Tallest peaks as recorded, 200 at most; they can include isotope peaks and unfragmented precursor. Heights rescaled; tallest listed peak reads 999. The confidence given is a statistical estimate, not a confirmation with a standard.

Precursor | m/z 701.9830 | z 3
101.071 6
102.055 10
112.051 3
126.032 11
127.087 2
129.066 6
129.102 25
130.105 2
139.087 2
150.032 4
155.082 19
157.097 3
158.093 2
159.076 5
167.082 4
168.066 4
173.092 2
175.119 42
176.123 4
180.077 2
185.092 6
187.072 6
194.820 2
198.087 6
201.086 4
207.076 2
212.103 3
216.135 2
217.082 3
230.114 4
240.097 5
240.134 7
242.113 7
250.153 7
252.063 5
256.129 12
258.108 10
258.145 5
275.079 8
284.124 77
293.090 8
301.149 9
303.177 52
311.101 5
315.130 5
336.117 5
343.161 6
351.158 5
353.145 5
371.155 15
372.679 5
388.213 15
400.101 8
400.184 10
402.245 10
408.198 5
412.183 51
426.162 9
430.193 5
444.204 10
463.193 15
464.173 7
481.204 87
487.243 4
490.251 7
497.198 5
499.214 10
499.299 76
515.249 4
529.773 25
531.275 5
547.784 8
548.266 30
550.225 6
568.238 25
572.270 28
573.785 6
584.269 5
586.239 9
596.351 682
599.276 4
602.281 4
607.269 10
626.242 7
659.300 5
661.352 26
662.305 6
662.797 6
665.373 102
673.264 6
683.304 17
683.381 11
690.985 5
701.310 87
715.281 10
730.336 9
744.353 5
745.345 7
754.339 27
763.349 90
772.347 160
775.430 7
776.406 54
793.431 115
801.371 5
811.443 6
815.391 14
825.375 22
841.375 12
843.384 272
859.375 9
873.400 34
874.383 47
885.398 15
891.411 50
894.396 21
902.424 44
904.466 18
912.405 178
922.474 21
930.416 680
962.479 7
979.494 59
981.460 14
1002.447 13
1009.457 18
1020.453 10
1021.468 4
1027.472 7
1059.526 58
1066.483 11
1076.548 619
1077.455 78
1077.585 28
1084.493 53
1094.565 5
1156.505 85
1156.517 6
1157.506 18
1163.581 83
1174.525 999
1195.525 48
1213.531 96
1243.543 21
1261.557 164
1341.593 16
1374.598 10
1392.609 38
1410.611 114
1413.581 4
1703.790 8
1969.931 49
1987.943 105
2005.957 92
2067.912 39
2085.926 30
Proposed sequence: KEGEGAEAASPGEQS[Phospho]PPVQR (prob. 99%)
Chemical formula: C83H135N26O36P
Monoisotopic mass: 2102.9270 Da
Mass error: +0.1 ppm
Intensity explained: 81%
Bonds covered: 16 of 19
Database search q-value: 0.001
Neutral mass: 2102.927 Da
Residues the ladder does not order: K1-E2, G3-E4, G5-A6
Peak annotations:
| m/z | ion |
|---|---|
| 175.12 | y1 +R |
| 303.18 | y2 +Q |
| 402.25 | y3 +V |
| 499.30 | y4 +P |
| 250.15 | y4²⁺ |
| 596.35 | y5 +P |
| 763.35 | y6 +S[Phospho] |
| 891.41 | y7 +Q |
| 1020.45 | y8 +E |
| 1174.53 | y10 +PG |
| 1261.56 | y11 +S |
| 258.15 | b2 +KE |
| 444.20 | b4 +GE |
| 572.27 | b6 +GA |
| 351.16 | b7²⁺ +E |
| 772.35 | b8 +A |
| 843.38 | b9 +A |
| 930.42 | b10 +S |
| 1027.47 | b11 +P |
| 1084.49 | b12 +G |
| 1213.53 | b13 +E |
| 607.27 | b13²⁺ |
| 1341.59 | b14 +Q |
| 158.09 | y1-NH3 |
| 665.37 | y6-H3PO4 |
| 745.35 | y6-H2O |
| 793.43 | y7-H3PO4 |
| 873.40 | y7-H2O |
| 874.38 | y7-NH3 |
| 922.47 | y8-H3PO4 |
| 1002.45 | y8-H2O |
| 979.49 | y9-H3PO4 |
| 490.25 | y9-H3PO4²⁺ |
| 1076.55 | y10-H3PO4 |
| 1156.51 | y10-H2O |
| 1163.58 | y11-H3PO4 |
| 1243.54 | y11-H2O |
| 240.13 | b2-H2O |
| 242.11 | b5-H2O²⁺ |
| 683.30 | b7-H2O |
| 754.34 | b8-H2O |
| 825.38 | b9-H2O |
| 912.41 | b10-H2O |
| 1009.46 | b11-H2O |
| 1066.48 | b12-H2O |
| 1195.53 | b13-H2O |
| 1410.61 | b15-H3PO4 |
| 1703.79 | b18-H3PO4 |
| 744.35 | a8 |
| 815.39 | a9 |
| 902.42 | a10 |
| 127.09 | internal PG-CO |
| 129.07 | internal GA |
| 155.08 | internal PG |
| 157.10 | internal SP-CO |
| 159.08 | internal AS |
| 167.08 | internal SP-H2O |
| 173.09 | internal AE-CO |
| 185.09 | internal SP |
| 187.07 | internal EG |
| 201.09 | internal AE |
| 212.10 | internal AAS-H2O |
| 230.11 | internal AAS |
| 240.10 | internal EQ-H2O |
| 256.13 | internal ASP |
| 258.11 | internal EQ |
| 284.12 | internal PGE |
| 315.13 | internal GEQ |
| 343.16 | internal AEAA |
| 371.16 | internal SPGE |
| 412.18 | internal PGEQ |
| 101.07 | Imm-Q |
| 102.06 | Imm-E |
| 176.12 | y1 isotope |
| 1157.51 | y10-H2O isotope |

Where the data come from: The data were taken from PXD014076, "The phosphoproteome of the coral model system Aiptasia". organism=Exaiptasia diaphana. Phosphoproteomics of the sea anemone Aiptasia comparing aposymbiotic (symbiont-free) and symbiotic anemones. Sample details: material: whole anemones; extract: TiO2 phosphopeptide enrichment after high pH fractionation. Peptides were produced with trypsin as the protease. The software merged each recognised isotope cluster into one peak at charge 1.